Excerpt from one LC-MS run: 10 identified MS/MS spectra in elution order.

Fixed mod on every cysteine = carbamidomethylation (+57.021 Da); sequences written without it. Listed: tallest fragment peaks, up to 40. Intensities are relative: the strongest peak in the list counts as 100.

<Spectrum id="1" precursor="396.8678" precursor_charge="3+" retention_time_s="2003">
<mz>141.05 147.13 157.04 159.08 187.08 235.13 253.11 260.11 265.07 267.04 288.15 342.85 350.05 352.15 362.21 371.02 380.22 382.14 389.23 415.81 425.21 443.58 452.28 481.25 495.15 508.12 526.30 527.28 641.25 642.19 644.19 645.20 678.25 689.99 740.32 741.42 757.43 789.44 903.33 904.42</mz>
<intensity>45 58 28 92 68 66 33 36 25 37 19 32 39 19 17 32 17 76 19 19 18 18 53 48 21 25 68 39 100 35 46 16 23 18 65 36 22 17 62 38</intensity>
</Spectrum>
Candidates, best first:
  VGEYVDHEIK (0.99)
Peaks accounted for: 147.13 [y1]; 157.04 [b2]; 260.11 [y2]; 371.02 [y6(2+)]; 389.23 [y3]; 452.28 [y7(2+)]; 526.30 [y4]; 641.25 [y5]; 642.19 [y5 iso1]; 740.32 [y6]; 741.42 [y6 iso1]; 903.33 [y7]; 904.42 [y7 iso1]

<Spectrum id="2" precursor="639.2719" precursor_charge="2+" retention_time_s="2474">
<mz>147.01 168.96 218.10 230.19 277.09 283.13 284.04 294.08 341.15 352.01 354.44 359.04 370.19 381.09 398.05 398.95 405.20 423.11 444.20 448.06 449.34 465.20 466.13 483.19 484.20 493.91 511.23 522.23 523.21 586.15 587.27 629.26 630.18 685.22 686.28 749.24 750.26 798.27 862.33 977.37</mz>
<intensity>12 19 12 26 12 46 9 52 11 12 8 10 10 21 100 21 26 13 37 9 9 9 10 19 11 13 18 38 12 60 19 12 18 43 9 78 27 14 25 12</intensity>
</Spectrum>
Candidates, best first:
  EGNDLYYEM(ox)K (0.99)
Peaks accounted for: 147.01 [y1]; 168.96 [b2-H2O]; 277.09 [y2-NH3]; 283.13 [b3-H2O]; 294.08 [y2]; 398.05 [b4-H2O]; 405.20 [y3-H2O]; 423.11 [y3]; 511.23 [b5-H2O]; 586.15 [y4]; 587.27 [y4 iso1]; 630.18 [precursor-H2O(2+)]; 749.24 [y5]; 750.26 [y5 iso1]; 862.33 [y6]; 977.37 [y7]

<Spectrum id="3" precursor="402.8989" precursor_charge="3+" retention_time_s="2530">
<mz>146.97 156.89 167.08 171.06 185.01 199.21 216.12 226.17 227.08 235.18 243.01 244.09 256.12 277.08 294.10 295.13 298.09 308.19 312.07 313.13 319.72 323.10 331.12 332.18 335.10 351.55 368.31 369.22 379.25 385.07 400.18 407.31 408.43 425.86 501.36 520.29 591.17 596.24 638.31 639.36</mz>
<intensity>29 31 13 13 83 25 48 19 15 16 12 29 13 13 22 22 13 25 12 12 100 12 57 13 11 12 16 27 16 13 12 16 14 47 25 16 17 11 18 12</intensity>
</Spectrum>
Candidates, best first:
  NEIIVHGIPSK (0.99)
Peaks accounted for: 146.97 [y1]; 216.12 [a2]; 244.09 [b2]; 313.13 [y3-H2O]; 319.72 [y6(2+)]; 331.12 [y3]; 369.22 [y7(2+)]; 425.86 [y8(2+)]; 638.31 [y6]

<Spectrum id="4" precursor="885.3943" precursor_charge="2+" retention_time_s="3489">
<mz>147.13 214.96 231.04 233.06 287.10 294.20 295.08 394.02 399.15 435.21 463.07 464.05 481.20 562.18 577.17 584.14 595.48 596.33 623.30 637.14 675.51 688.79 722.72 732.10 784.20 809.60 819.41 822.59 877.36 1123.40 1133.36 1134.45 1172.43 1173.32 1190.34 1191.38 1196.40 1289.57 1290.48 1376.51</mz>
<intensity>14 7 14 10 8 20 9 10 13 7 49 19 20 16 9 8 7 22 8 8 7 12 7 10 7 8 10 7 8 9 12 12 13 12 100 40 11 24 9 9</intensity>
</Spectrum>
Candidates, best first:
  DDYSVGGEQSGHMIFK (0.99)
Peaks accounted for: 147.13 [y1]; 231.04 [b2]; 294.20 [y2]; 394.02 [b3]; 463.07 [b4-H2O]; 464.05 [b4-H2O iso1]; 481.20 [b4]; 562.18 [b5-H2O]; 637.14 [b6]; 675.51 [y5]; 688.79 [y13(2+)]; 732.10 [y6]; 819.41 [y7]; 1133.36 [y10]; 1172.43 [y11-H2O]; 1173.32 [y11-H2O iso1]; 1190.34 [y11]; 1191.38 [y11 iso1]; 1289.57 [y12]; 1290.48 [y12 iso1]; 1376.51 [y13]

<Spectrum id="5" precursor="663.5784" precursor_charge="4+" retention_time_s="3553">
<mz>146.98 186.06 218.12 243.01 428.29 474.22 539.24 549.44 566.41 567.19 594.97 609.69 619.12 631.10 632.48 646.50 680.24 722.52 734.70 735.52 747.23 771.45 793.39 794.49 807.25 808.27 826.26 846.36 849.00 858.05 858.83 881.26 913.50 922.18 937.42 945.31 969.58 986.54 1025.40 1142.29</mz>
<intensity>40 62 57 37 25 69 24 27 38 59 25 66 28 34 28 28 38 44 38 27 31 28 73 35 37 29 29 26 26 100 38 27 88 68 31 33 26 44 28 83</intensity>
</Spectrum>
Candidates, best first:
  NPQGGIIEQEAAIHHSNVM(ox)LYDAK (0.99)
Peaks accounted for: 146.98 [y1]; 218.12 [y2]; 428.29 [y7(2+)]; 539.24 [a6]; 567.19 [b6]; 680.24 [b7]; 722.52 [y12(2+)]; 771.45 [y21(3+)]; 793.39 [y14(2+)]; 846.36 [y23(3+)]; 849.00 [y15-H2O(2+)]; 858.05 [y15(2+)]; 922.18 [y16(2+)]; 937.42 [b9]; 969.58 [y8]; 986.54 [y17(2+)]

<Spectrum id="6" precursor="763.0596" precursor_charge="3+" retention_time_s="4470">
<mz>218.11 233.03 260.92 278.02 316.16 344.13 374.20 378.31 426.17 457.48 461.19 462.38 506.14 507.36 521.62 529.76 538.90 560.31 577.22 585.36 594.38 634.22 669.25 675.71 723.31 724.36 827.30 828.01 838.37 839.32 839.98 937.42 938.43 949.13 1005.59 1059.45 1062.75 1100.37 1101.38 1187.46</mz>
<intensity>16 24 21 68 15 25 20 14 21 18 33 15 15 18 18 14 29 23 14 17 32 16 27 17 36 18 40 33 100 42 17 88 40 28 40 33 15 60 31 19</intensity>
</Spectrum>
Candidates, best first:
  YNLDKPLSQQYVDYVSGVAK (0.99)
Peaks accounted for: 218.11 [y2]; 260.92 [b2-NH3]; 278.02 [b2]; 374.20 [y4]; 461.19 [y5]; 506.14 [b4]; 560.31 [y6]; 585.36 [b10-H2O(2+)]; 594.38 [b10(2+)]; 634.22 [b5]; 675.71 [b11(2+)]; 723.31 [y7]; 724.36 [y7 iso1]; 827.30 [y15(2+)]; 838.37 [y8]; 839.32 [y8 iso1]; 937.42 [y9]; 938.43 [y9 iso1]; 949.13 [y17(2+)]; 1005.59 [y18(2+)]; 1059.45 [b9]; 1062.75 [y19(2+)]; 1100.37 [y10]; 1101.38 [y10 iso1]; 1187.46 [b10]

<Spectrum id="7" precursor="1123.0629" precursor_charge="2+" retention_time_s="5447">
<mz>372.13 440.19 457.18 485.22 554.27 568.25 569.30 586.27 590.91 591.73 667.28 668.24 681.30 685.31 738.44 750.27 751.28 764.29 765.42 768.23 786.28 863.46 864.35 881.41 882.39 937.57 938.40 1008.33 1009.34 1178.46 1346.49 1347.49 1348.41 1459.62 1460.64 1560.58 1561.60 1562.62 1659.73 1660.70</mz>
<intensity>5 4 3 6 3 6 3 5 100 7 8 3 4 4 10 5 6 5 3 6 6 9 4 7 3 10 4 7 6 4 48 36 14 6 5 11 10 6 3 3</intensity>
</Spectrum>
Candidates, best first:
  GGEQLTVTLPAGIAWNETEMK (0.99)
Peaks accounted for: 372.13 [b4]; 457.18 [a5]; 485.22 [b5]; 568.25 [b6-H2O]; 586.27 [b6]; 667.28 [b7-H2O]; 685.31 [b7]; 751.28 [y6]; 768.23 [b8-H2O]; 786.28 [b8]; 881.41 [b9-H2O]; 937.57 [y17(2+) or y7]; 1008.33 [y8]; 1178.46 [y10]; 1346.49 [y12]; 1347.49 [y12 iso1]; 1459.62 [y13]; 1460.64 [y13 iso1]; 1560.58 [y14]; 1561.60 [y14 iso1]; 1659.73 [y15]; 1660.70 [y15 iso1]

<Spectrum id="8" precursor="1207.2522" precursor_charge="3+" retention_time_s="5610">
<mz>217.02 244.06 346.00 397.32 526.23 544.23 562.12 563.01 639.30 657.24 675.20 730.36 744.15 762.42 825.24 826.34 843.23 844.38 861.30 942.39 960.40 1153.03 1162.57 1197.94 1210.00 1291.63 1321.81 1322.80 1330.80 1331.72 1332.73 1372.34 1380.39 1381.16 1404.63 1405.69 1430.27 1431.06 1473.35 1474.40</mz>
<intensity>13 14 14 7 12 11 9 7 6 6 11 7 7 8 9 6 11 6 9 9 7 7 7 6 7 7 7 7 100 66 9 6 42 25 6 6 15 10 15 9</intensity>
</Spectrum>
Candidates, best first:
  SEETDLSVVPAVEQTEASDVEDKADEITQFIPK (0.90)
Peaks accounted for: 217.02 [b2]; 244.06 [y2]; 346.00 [b3]; 544.23 [b5-H2O]; 562.12 [b5]; 657.24 [b6-H2O]; 675.20 [b6]; 744.15 [b7-H2O]; 762.42 [b7]; 843.23 [b8-H2O]; 844.38 [b8-H2O iso1]; 861.30 [b8]; 942.39 [b9-H2O]; 960.40 [b9]; 1321.81 [y24-H2O(2+)]; 1330.80 [y24(2+)]; 1380.39 [y25(2+)]; 1404.63 [y12]; 1405.69 [y12 iso1]; 1473.35 [y27(2+)]

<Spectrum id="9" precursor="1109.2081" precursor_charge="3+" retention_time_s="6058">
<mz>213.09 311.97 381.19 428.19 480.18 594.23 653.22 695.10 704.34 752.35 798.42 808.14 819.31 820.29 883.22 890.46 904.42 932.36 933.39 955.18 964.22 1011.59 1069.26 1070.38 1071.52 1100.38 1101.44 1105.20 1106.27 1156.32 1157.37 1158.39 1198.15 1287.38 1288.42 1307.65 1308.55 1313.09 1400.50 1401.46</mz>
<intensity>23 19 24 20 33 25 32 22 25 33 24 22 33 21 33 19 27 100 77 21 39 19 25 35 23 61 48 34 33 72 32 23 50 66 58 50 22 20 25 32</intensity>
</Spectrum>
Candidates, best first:
  YLGEKIDIPAPDVNTNGQIMSWMVDEYVK (0.90)
Peaks accounted for: 653.22 [y5]; 704.34 [b6]; 752.35 [y6]; 819.31 [b7]; 820.29 [b7 iso1]; 883.22 [y7]; 890.46 [b17-H2O(2+)]; 904.42 [a8]; 932.36 [b8]; 1069.26 [y8]; 1100.38 [b10]; 1101.44 [b10 iso1]; 1156.32 [y9]; 1157.37 [y9 iso1]; 1287.38 [y10]; 1288.42 [y10 iso1]; 1400.50 [y11]

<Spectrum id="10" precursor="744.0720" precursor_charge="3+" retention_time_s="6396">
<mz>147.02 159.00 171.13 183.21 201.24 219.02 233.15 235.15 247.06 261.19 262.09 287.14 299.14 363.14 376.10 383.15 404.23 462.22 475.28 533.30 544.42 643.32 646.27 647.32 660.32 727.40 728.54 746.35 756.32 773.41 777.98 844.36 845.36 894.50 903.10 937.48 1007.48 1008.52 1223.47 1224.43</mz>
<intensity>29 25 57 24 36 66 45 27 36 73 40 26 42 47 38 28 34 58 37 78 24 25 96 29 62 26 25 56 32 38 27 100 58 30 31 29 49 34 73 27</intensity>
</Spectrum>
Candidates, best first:
  IFITNAIYADTYVVIAVTDK (0.99)
Peaks accounted for: 147.02 [y1]; 233.15 [a2]; 261.19 [b2]; 262.09 [y2]; 363.14 [y3]; 462.22 [y4]; 475.28 [b4]; 533.30 [y5]; 643.32 [b6-NH3]; 646.27 [y6]; 647.32 [y6 iso1]; 660.32 [b6]; 727.40 [y7-H2O]; 773.41 [b7]; 844.36 [y8]; 845.36 [y8 iso1]; 1007.48 [y9 or b9]; 1223.47 [y11 or b11]

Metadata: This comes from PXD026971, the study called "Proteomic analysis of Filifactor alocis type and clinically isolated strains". The sample under study is from Filifactor alocis. Enzyme: trypsin. The fragmentation method was HCD, and the measurements were made on Orbitrap Fusion. Fragment tolerance: 0.5 m/z.